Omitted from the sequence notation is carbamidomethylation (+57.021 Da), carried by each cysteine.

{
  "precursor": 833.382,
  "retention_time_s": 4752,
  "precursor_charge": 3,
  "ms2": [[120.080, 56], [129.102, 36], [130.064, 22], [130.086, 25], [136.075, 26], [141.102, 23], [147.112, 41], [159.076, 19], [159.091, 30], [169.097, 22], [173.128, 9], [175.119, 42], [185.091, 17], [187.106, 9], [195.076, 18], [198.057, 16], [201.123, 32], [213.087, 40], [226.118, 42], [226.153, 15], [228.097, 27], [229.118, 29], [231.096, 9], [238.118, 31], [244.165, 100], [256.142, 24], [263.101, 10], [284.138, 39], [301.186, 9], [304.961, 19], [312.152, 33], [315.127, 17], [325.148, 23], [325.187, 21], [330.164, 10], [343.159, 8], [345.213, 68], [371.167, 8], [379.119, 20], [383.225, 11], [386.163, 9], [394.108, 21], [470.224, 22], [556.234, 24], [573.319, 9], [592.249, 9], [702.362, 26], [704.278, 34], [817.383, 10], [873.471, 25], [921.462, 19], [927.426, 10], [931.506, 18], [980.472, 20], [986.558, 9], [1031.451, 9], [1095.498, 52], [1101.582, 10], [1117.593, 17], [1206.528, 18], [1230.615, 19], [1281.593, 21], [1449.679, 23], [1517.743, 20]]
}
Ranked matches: {"ASSSASTPWSSPASVDFMEEVTPK": "very likely"}
Modifications: none
Protein match: DNA (cytosine-5)-methyltransferase 3B (Dnmt3b, O88509)
Observed mass: 2497.124 Da
Matched peaks: immonium F = 120.080, y1-H2O = 129.102, y1-NH3 = 130.086, y1 = 147.112, b2 = 159.076, immonium W = 159.091, y2-H2O = 226.153, b3-H2O = 228.097, y2 = 244.165, int EVT-H2O = 312.152, b4-H2O = 315.127, int EVT = 330.164, int SSPA = 343.159, y3 = 345.213, int PWS = 371.167, b5-H2O = 386.163, int PASVD = 470.224, y5 = 573.319, b7 = 592.249, y6 = 702.362, y8 = 980.472, b11-H2O = 1031.451, y9 = 1095.498, y11 = 1281.593, y13 = 1449.679

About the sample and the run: Source species: Mus musculus. Conditions of this sample: material: male germ cells; fraction: fraction 2. Digestion was done with trypsin. Run on Q Exactive HF, fragmented with HCD.